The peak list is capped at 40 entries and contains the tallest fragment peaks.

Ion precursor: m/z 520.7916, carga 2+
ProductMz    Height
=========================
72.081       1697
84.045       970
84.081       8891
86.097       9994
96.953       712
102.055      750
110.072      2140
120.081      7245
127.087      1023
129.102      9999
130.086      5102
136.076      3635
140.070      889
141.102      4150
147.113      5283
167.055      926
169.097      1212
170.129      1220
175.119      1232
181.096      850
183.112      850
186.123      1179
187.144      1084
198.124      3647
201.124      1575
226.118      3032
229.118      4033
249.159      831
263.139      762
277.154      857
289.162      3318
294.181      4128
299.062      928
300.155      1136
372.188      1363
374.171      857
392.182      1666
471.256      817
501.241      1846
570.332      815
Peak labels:
y1	147.11
y2	294.18
y4	570.33
b3	372.19
b4	471.26
y1-H2O	129.10
y1-NH3	130.09
y2-NH3	277.15
b2-NH3	226.12
int EV-CO	201.12
int EV	229.12
int VY	263.14
int EVY-H2O	374.17
int EVY	392.18
imm. V	72.08
imm. E-H2O	84.05
imm. K-NH3	84.08
imm. L/I	86.10
imm. E	102.06
imm. F	120.08
imm. Y	136.08
Hits:
1) [Carbamidomethyl]-GKEVYLFK (25%)
2) GK[Carbamidomethyl]EVYLFK (20%)
3) GKE[Carbamidomethyl]VYLFK (20%)
Precursor neutral mass: 1039.569 Da

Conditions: The protease here was trypsin. The fragmentation method was HCD.